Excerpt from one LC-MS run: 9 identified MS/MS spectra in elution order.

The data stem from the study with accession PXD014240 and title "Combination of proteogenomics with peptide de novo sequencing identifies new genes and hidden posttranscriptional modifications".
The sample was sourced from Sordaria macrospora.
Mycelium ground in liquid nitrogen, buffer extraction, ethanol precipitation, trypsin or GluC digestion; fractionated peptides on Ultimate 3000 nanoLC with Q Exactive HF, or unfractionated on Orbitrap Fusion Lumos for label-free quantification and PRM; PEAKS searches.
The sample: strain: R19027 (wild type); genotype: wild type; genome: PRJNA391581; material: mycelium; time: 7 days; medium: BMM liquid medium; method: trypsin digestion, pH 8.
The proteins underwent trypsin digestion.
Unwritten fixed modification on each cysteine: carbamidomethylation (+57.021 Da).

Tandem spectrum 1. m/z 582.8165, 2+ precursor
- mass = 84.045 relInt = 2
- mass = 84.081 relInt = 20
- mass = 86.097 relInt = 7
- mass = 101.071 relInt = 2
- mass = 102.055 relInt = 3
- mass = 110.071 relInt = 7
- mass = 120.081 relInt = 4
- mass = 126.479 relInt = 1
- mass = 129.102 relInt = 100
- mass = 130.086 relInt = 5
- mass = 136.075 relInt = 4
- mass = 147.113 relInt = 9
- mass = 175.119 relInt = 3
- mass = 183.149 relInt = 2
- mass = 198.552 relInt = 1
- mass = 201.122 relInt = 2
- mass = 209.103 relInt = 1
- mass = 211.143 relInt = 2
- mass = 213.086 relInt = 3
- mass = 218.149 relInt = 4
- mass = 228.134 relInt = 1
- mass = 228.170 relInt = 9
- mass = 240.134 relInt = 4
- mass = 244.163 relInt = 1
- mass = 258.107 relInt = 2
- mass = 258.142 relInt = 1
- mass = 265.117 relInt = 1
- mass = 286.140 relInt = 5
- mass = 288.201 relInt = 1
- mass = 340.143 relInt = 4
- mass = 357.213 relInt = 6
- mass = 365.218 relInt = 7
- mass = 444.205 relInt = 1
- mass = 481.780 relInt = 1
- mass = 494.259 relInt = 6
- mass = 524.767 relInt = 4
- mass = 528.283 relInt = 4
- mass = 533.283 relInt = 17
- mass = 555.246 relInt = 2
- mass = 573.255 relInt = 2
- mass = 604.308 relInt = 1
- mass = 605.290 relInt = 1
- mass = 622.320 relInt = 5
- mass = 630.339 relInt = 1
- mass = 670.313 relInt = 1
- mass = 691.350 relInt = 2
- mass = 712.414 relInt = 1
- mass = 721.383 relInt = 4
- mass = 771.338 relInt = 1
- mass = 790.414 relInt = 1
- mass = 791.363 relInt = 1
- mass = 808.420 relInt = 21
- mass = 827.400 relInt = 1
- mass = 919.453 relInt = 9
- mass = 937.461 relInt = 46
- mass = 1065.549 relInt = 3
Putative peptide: KVEKM[+15.9949]MAGVR
Confidence: good, 85%
Other possibilities: KVEKMM[+15.9949]AGVR (speculative, 5%)
Localization is not certain.
What each peak is, taking the likeliest candidate:
84.045 imm E-H2O
84.081 imm K-NH3
102.055 imm E
175.119 y1
211.143 b2-NH3
228.134 AGV internal
228.170 b2
357.213 b3
533.283 y5
808.420 y7
919.453 y8-H2O
937.461 y8

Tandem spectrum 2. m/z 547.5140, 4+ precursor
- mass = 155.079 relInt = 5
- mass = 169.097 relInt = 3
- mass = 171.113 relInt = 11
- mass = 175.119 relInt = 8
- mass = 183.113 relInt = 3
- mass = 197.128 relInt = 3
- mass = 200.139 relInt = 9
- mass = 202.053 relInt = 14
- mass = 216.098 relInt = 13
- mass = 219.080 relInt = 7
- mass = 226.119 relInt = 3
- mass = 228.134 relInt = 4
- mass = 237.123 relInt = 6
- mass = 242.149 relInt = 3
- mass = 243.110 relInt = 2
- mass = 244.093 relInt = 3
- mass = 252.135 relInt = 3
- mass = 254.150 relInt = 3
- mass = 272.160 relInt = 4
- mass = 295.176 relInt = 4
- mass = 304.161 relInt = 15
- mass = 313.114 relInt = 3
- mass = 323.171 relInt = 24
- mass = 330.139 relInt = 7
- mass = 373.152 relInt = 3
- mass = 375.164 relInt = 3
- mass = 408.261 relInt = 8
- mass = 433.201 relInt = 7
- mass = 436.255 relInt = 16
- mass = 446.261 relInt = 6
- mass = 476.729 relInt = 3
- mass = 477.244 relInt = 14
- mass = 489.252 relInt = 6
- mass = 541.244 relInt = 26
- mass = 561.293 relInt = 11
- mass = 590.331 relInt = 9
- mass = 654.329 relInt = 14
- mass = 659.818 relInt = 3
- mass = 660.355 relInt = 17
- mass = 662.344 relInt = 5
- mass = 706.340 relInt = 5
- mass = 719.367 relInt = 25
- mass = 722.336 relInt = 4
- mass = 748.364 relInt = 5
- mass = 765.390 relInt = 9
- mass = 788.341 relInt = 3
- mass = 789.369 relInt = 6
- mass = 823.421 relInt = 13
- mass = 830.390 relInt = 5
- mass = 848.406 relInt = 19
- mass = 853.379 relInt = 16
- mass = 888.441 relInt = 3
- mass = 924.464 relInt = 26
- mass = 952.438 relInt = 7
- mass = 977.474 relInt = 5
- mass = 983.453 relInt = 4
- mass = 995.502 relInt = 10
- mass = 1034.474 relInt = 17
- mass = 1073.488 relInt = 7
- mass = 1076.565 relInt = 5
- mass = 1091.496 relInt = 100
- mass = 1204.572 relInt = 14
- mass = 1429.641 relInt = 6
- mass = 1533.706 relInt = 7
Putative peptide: AM[+15.9949]PGPAISQNIGGEEGTKEER
Confidence: firm, 99%
What each peak is:
169.097 PA internal
175.119 y1
200.139 NI-CO internal
216.098 SQ internal
219.080 b2
226.119 GPA internal
228.134 NI internal
243.110 QN internal
244.093 GGE internal
252.135 b3-CH4SO
304.161 y2
323.171 PGPA internal
330.139 SQN internal
373.152 b4
433.201 y3
436.255 PGPAI internal
477.244 b6-CH4SO
541.244 b6
561.293 y4
590.331 b7-CH4SO
654.329 b7
659.818 y12^2
662.344 y5
719.367 y6
830.390 y7-H2O
848.406 y7
983.453 b10
1034.474 y9
1073.488 y10-H2O
1091.496 y10
1204.572 y11
1429.641 y13-NH3
1533.706 y14
Further peaks fit a co-eluting peptide: VATYVDEAVK (2+, m/z 547.79): b2 171.113, b3 272.160, y4 446.261, y6 660.355, y7 823.421, y8 924.464, y9 995.502

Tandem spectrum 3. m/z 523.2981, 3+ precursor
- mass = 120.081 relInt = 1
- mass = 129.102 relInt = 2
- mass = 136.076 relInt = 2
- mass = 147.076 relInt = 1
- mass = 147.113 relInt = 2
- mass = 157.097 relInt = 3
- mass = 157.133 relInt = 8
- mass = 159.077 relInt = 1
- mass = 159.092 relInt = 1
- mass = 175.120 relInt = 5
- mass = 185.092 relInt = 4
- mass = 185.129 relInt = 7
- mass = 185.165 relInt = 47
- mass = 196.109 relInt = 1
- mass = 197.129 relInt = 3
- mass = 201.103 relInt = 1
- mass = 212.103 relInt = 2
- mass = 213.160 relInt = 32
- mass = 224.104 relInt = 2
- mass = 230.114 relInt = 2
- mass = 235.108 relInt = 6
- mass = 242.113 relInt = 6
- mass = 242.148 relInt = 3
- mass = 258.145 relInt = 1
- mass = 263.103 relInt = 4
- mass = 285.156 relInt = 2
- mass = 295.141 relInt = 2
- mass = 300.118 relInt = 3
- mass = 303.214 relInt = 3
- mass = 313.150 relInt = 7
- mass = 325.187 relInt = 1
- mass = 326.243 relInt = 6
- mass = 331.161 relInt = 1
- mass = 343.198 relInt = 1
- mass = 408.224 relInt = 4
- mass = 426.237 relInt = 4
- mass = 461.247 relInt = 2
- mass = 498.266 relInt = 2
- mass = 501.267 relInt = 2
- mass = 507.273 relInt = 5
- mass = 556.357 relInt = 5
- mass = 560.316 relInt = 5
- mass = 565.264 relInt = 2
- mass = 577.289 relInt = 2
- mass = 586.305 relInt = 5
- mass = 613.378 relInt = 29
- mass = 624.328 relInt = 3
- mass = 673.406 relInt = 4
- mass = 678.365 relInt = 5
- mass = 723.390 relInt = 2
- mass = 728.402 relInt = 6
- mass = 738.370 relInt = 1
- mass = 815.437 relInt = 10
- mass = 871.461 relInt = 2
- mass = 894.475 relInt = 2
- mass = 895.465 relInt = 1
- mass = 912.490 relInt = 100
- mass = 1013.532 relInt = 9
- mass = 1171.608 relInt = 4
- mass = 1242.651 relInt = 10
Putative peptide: LVLAGTTPSDGPGVKR
Confidence: firm, 99%
What each peak is:
129.102 GV-CO internal
157.097 GV internal
157.133 LA-CO internal
159.077 GT internal
175.120 y1
185.092 PS internal
185.129 LA internal
185.165 a2
212.103 GPG internal
213.160 b2
230.114 AGT internal
242.148 LAG internal
300.118 PSD internal
303.214 y2
326.243 b3
331.161 AGTT internal
343.198 LAGT internal
408.224 y8^2
498.266 y10-H2O^2
507.273 y10^2
556.357 y5
586.305 y12^2
613.378 y6
678.365 y14^2
728.402 y7
815.437 y8
894.475 y9-H2O
895.465 y9-NH3
912.490 y9
1013.532 y10
1171.608 y12
1242.651 y13

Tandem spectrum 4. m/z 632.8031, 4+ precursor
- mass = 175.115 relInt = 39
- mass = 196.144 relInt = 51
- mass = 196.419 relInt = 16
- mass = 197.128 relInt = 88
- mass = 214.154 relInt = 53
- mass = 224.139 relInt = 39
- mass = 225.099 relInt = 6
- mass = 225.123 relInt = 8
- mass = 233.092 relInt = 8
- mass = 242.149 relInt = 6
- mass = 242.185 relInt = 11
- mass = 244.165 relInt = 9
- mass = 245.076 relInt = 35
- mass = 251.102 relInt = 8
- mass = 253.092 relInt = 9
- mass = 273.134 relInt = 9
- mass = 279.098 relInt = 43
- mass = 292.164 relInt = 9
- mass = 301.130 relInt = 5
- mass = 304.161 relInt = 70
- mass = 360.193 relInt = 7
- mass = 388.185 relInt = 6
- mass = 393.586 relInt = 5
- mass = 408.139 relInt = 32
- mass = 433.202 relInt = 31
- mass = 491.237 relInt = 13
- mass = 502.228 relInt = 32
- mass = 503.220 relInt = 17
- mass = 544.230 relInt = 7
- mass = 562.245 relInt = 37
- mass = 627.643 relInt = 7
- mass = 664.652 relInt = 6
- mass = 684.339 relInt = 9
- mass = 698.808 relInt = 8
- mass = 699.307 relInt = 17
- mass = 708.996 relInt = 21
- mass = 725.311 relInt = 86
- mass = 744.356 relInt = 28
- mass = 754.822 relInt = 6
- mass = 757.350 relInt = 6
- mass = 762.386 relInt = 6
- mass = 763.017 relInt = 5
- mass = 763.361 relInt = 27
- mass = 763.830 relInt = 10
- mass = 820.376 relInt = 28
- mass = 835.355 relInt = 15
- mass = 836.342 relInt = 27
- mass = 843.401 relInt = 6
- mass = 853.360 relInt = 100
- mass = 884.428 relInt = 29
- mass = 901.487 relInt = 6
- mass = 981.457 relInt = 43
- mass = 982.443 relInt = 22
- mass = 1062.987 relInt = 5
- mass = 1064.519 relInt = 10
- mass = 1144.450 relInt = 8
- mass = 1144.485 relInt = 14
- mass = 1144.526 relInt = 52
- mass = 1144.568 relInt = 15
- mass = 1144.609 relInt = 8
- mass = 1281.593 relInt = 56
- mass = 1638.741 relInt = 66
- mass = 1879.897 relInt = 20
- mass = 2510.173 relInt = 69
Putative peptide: QLYDELKLEDHYKQYEEER
Confidence: firm, 99%
What each peak is:
214.154 a2
224.139 b2-H2O
225.099 DH-CO internal
225.123 b2-NH3
242.149 b2
242.185 LK internal
245.076 DE internal
251.102 YD-CO internal
253.092 DH internal
273.134 HY-CO internal
279.098 YD internal
292.164 YK internal
301.130 HY internal
304.161 y2
388.185 b3-NH3
408.139 YDE internal
433.202 y3
491.237 y7^2
502.228 b4-H2O
503.220 b4-NH3
544.230 y4-H2O
562.245 y4
684.339 b11-NH3^2
698.808 y10^2
725.311 y5
744.356 b6-H2O
754.822 y11-NH3^2
763.017 y17^3
835.355 y6-H2O
836.342 y6-NH3
843.401 p^3
853.360 y6
981.457 y7
1144.526 y8
1281.593 y9
1638.741 y12
1879.897 y14

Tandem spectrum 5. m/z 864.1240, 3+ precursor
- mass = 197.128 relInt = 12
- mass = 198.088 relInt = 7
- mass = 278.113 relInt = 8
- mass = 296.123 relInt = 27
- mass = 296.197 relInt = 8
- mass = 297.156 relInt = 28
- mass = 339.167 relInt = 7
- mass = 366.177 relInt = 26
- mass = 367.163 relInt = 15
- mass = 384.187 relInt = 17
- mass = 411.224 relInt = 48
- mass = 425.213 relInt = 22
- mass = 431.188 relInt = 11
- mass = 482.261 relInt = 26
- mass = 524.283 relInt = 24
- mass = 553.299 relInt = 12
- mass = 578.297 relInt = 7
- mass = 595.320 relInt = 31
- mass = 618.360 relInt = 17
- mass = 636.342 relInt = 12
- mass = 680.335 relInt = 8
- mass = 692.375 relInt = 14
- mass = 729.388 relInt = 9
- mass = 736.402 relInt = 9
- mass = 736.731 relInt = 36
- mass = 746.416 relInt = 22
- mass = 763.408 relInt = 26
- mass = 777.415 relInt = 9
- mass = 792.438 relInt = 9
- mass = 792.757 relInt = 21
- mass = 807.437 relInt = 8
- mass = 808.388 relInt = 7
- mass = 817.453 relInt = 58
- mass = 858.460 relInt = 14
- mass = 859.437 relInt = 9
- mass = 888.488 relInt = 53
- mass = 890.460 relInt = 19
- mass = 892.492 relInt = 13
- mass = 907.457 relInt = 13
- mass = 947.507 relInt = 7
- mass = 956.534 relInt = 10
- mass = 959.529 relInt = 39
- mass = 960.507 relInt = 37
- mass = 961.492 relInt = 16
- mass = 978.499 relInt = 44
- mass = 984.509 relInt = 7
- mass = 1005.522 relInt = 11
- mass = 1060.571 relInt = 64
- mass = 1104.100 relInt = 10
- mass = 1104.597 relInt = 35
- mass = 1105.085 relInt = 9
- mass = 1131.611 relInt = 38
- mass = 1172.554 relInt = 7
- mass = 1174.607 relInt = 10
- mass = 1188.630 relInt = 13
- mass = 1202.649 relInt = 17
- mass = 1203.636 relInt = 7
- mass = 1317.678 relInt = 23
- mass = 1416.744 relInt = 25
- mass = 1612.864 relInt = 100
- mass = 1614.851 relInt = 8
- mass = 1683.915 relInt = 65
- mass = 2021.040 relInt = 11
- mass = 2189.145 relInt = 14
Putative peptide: QSPAPAQQVAPVVDAATAAAQSANAKK
Confidence: firm, 99%
What each peak is:
197.128 PV internal
198.088 b2-H2O
296.123 b3-NH3
296.197 PVV internal
297.156 PAQ internal
366.177 b4-H2O
367.163 b4-NH3
384.187 b4
411.224 PVVD internal
425.213 PAQQ internal
482.261 PVVDA internal
524.283 PAQQV internal
553.299 PVVDAA internal
595.320 PAQQVA internal
618.360 y6
680.335 b7
729.388 y7-NH3
746.416 y7
808.388 b8
817.453 y8
888.488 y9
907.457 b9
947.507 y20-NH3^2
959.529 y10
978.499 b10
1060.571 y11
1104.100 y23^2
1131.611 y12
1202.649 y13
1317.678 y14
1416.744 y15
1612.864 y17
1683.915 y18
2189.145 y23-H2O

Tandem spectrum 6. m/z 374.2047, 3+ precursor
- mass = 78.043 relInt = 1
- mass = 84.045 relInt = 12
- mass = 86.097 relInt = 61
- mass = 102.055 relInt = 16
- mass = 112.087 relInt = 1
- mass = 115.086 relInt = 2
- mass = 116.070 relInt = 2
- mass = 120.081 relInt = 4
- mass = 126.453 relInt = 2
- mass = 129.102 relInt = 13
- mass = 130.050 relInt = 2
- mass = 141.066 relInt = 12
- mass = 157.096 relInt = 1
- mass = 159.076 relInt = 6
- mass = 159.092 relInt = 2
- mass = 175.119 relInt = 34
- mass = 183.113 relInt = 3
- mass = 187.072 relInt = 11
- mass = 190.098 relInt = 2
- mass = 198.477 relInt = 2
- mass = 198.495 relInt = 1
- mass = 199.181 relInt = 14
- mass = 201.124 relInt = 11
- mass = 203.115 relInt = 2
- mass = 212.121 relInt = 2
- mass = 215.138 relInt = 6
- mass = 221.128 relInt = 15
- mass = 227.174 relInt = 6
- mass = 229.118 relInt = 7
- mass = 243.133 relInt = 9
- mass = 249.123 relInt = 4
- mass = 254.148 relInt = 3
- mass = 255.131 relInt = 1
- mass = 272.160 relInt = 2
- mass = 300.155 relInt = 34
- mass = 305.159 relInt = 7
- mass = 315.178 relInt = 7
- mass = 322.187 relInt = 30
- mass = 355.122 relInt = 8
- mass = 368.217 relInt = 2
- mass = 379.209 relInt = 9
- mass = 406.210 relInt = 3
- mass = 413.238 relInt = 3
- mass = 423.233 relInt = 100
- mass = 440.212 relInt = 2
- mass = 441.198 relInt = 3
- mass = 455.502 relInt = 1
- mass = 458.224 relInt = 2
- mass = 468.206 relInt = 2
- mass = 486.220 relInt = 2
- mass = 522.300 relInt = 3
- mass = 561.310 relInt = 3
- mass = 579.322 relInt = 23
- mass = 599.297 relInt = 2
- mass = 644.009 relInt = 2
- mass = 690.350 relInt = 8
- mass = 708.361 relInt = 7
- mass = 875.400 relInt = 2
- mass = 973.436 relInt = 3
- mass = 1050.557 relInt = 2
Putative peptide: ADLLEGVTFR
Confidence: firm, 99%
What each peak is:
84.045 imm E-H2O
86.097 imm L/I
102.055 imm E
112.087 imm R-NH3
120.081 imm F
129.102 GV-CO internal
157.096 GV internal
159.076 a2
175.119 y1
183.113 VT-H2O internal
187.072 b2
199.181 LL-CO internal
201.124 VT internal
203.115 y3-H2O^2
212.121 y3^2
215.138 LE-CO internal
221.128 TF-CO internal
227.174 LL internal
229.118 DL internal
243.133 LE internal
249.123 TF internal
272.160 a3
300.155 b3
305.159 y2-NH3
322.187 y2
406.210 y3-NH3
413.238 b4
423.233 y3
522.300 y4
561.310 y5-H2O
579.322 y5
599.297 b6
690.350 y6-H2O
708.361 y6

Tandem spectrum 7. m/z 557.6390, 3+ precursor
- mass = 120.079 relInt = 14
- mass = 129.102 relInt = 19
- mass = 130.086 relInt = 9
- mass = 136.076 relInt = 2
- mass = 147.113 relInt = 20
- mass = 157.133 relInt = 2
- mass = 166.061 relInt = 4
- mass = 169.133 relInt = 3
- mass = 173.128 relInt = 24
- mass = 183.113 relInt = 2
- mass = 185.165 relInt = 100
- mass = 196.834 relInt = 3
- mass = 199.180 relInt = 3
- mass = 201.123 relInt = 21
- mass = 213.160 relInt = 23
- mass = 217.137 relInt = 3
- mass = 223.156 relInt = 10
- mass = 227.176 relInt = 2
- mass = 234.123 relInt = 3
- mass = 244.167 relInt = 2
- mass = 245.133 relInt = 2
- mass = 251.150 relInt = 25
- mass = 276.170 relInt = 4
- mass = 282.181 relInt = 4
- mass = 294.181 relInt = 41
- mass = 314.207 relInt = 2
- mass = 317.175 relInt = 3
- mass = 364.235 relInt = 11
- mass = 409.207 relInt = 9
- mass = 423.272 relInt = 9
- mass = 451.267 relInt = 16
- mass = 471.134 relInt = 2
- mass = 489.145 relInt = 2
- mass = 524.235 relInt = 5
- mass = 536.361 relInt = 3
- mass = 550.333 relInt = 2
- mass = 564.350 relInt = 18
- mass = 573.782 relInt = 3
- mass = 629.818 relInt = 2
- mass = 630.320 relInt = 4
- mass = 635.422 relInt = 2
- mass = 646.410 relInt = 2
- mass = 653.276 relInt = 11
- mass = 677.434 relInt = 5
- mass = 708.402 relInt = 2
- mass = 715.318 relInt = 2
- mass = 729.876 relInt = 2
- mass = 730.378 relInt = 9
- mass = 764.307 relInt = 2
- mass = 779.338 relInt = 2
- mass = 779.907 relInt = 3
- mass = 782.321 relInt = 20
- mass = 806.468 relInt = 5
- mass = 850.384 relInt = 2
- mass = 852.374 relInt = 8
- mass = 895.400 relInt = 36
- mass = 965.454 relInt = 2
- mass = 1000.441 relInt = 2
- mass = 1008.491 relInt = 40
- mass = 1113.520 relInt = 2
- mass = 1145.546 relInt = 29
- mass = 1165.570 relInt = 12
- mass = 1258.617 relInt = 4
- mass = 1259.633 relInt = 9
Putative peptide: LVTVLHLIEEDDFK
Confidence: firm, 99%
What each peak is:
120.079 imm F
129.102 y1-H2O
130.086 y1-NH3
147.113 y1
173.128 VT-CO internal
183.113 VT-H2O internal
185.165 a2
199.180 LI-CO internal
201.123 VT internal
213.160 b2
223.156 LH-CO internal
227.176 LI internal
251.150 LH internal
276.170 y2-H2O
294.181 y2
314.207 b3
364.235 LHL internal
409.207 y3
451.267 TVLH internal
489.145 EEDD internal
524.235 y4
629.818 y10^2
653.276 y5
729.876 y12^2
764.307 y6-H2O
782.321 y6
895.400 y7
1008.491 y8
1145.546 y9

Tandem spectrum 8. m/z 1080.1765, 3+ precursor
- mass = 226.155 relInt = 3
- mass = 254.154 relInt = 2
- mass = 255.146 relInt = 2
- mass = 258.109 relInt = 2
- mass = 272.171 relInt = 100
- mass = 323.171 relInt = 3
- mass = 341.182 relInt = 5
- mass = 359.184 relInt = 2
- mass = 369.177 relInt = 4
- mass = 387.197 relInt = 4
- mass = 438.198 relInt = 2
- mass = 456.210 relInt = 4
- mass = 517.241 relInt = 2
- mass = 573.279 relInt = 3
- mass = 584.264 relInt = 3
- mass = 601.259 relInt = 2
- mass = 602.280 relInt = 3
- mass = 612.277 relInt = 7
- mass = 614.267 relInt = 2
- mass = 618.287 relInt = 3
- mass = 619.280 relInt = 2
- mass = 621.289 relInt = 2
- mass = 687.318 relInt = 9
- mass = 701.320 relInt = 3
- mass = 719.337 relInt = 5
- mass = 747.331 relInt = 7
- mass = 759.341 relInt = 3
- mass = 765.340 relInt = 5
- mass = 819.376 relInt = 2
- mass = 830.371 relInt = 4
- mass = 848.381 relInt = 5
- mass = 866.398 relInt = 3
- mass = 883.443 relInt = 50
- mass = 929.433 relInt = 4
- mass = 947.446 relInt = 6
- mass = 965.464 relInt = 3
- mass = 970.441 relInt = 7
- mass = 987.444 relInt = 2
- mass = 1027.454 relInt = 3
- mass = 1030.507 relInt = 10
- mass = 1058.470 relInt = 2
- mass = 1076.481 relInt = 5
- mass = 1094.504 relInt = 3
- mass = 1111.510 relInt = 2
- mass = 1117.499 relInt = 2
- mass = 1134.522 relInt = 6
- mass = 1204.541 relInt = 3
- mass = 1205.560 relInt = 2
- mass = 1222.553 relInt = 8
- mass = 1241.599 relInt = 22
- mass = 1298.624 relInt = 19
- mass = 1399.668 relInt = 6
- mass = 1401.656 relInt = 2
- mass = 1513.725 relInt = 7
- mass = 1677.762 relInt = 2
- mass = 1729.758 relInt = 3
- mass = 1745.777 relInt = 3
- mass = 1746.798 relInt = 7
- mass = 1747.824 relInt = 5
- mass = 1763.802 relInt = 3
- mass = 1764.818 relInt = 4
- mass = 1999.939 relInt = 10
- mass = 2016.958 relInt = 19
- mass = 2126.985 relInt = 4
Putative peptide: ESGLSQYTVEQPGVSYNTGPNFPVNWDPR
Confidence: firm, 99%
What each peak is:
255.146 y2-NH3
258.109 EQ internal
272.171 y2
341.182 PGVS internal
369.177 b4-H2O
387.197 y3
456.210 b5-H2O
573.279 y4
584.264 b6-H2O
602.280 b6
612.277 PVNWD internal
618.287 PGVSYN internal
687.318 y5
747.331 b7-H2O
765.340 b7
830.371 y14-NH3^2
848.381 b8-H2O
866.398 b8
883.443 y7
947.446 b9-H2O
965.464 b9
1030.507 y8
1076.481 b10-H2O
1094.504 b10
1204.541 b11-H2O
1222.553 b11
1241.599 y10
1298.624 y11
1399.668 y12
1513.725 y13
1745.777 y15-H2O
1746.798 y15-NH3
1763.802 y15
1764.818 y15 isotope
1999.939 y18-NH3
2016.958 y18
2126.985 y19-H2O

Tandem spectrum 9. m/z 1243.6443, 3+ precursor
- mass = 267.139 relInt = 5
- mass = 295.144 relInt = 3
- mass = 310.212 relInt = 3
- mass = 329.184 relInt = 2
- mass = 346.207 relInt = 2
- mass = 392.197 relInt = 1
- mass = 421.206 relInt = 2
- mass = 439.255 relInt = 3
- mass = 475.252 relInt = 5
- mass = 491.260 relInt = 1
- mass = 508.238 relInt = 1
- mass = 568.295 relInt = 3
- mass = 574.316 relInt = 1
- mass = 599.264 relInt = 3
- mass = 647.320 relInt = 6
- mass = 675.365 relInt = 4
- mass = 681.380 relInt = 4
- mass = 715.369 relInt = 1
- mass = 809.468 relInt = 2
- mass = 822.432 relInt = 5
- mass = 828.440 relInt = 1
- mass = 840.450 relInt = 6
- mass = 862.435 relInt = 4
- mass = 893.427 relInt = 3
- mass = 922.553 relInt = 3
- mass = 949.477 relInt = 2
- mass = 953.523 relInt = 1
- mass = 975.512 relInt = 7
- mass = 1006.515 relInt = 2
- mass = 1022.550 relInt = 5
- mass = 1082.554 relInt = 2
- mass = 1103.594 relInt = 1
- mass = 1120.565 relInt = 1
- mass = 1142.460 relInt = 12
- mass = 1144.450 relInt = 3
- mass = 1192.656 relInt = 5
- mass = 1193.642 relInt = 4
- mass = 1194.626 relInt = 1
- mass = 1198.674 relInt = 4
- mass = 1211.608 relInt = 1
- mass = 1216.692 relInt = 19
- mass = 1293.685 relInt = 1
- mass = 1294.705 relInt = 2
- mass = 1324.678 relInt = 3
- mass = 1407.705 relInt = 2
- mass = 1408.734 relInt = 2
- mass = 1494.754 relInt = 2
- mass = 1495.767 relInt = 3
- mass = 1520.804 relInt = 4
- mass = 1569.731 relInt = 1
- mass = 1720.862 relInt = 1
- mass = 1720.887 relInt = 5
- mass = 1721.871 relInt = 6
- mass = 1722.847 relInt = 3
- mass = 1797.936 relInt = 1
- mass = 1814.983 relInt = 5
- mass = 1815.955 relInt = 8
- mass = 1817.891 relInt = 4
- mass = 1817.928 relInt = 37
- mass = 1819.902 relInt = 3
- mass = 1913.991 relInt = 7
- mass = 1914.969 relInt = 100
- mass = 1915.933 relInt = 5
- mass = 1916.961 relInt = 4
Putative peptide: FFPVLEEIKLPDGTVEPPPESNTGILSFTVEQAK
Confidence: firm, 99%
What each peak is:
295.144 b2
310.212 PVL internal
329.184 y3-NH3
346.207 y3
392.197 b3
421.206 EPPP internal
439.255 PVLE internal
475.252 y4
491.260 b4
508.238 PPPES internal
568.295 PVLEE internal
574.316 y5
599.264 PDGTVE internal
675.365 y6
681.380 PVLEEI internal
715.369 b6-H2O
822.432 y7
862.435 b7
949.477 y18-NH3^2
975.512 b8
1022.550 y9
1103.594 b9
1192.656 y11
1194.626 y33^3
1198.674 b10-H2O
1216.692 b10
1293.685 y12
1494.754 y14
1495.767 y14 isotope
1720.887 y16
1797.936 b16-NH3
1814.983 b16
1817.928 y17
1914.969 y18